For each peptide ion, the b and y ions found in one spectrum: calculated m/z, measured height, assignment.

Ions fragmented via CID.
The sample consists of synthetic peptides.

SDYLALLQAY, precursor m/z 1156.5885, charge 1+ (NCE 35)
975.515|999 (b9), 776.419|440 (b7), 904.477|230 (b8), 663.335|220 (b6), 550.251|50 (b5)
607.345|30 (y5), 791.466|30 (y7), 678.382|20 (y6), 494.261|10 (y4)

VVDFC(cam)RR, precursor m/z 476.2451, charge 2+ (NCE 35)
319.663|999 (y4++), 377.177|150 (y5++), 426.711|80 (y6++), 175.119|60 (y1), 621.270|60 (b5)
777.371|60 (b6), 199.144|40 (b2), 314.171|40 (b3), 753.346|30 (y5), 331.220|10 (y2)
461.239|10 (b4), 491.251|10 (y3), 638.319|10 (y4)

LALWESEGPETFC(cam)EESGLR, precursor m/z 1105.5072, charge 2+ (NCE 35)
1381.605|999 (y12), 1324.584|579 (y11), 1597.680|420 (y14), 956.905|320 (y16++), 850.372|290 (y7)
997.441|250 (y8), 1013.447|230 (y17++), 1510.648|200 (y13), 829.409|150 (b7), 1726.722|150 (y15)
886.430|130 (b8), 613.334|90 (b5), 690.342|90 (y6), 1098.488|90 (y9), 1213.573|80 (b11)
432.257|70 (y4), 1360.642|70 (b12), 561.299|60 (y5), 1778.758|50 (b15), 484.292|40 (b4)
700.366|40 (b6), 799.344|40 (y14++), 1520.673|30 (b13), 1649.715|30 (b14), 1865.790|30 (b16)
345.224|20 (y3), 614.269|20 (y10++), 691.306|20 (y12++), 1048.965|20 (y18++), 1227.531|20 (y10)
755.828|10 (y13++), 863.865|10 (y15++), 1912.802|10 (y16)

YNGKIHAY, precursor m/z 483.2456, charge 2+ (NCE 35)
688.378|999 (y6), 401.714|964 (y7++), 392.709|586 (b7++), 713.373|482 (b6), 182.081|413 (y1)
278.114|413 (b2), 253.118|327 (y2), 784.410|258 (b7), 802.421|207 (y7), 390.177|172 (y3)
503.261|172 (y4), 357.190|103 (b6++), 576.314|86 (b5), 631.356|86 (y5), 335.135|69 (b3)
344.692|52 (y6++), 463.230|34 (b4), 316.182|17 (y5++)

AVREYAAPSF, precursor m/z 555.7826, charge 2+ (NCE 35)
761.394|999 (b7), 350.171|699 (y3), 473.243|140 (b9++), 690.357|120 (b6), 421.208|100 (y4)
429.727|70 (b8++), 945.479|40 (b9), 253.118|30 (y2), 619.320|30 (b5), 492.245|20 (y5)
520.264|20 (y9++), 327.214|10 (b3), 456.257|10 (b4)

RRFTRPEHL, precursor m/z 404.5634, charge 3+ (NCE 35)
472.265|999 (b7++), 326.182|892 (y5++), 540.794|713 (b8++), 269.161|357 (y2), 359.217|321 (b5++)
495.256|178 (y4), 528.291|178 (y8++), 450.240|143 (y7++), 132.102|107 (y1), 157.108|71 (b2++)
376.706|71 (y6++), 407.743|36 (b6++)

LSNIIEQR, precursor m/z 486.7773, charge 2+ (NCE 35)
545.304|999 (y4), 428.250|430 (b4), 432.220|390 (y3), 772.431|280 (y6), 658.388|190 (y5)
315.166|180 (b3), 303.178|160 (y2), 386.719|150 (y6++), 541.334|130 (b5), 201.123|110 (b2)
175.119|90 (y1), 670.377|60 (b6), 859.463|60 (y7), 430.235|40 (y7++), 798.436|40 (b7)
329.698|30 (y5++), 273.156|10 (y4++)

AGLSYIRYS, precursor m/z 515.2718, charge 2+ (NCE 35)
538.298|999 (y4), 788.394|806 (y6), 701.362|614 (y5), 425.214|508 (y3), 462.751|473 (b8++)
492.245|403 (b5), 451.243|368 (y7++), 761.430|333 (b7), 269.113|210 (y2), 329.182|210 (b4)
605.329|210 (b6), 242.150|158 (b3), 924.494|123 (b8), 479.753|88 (y8++), 381.219|35 (b7++)
901.478|35 (y7), 958.499|35 (y8)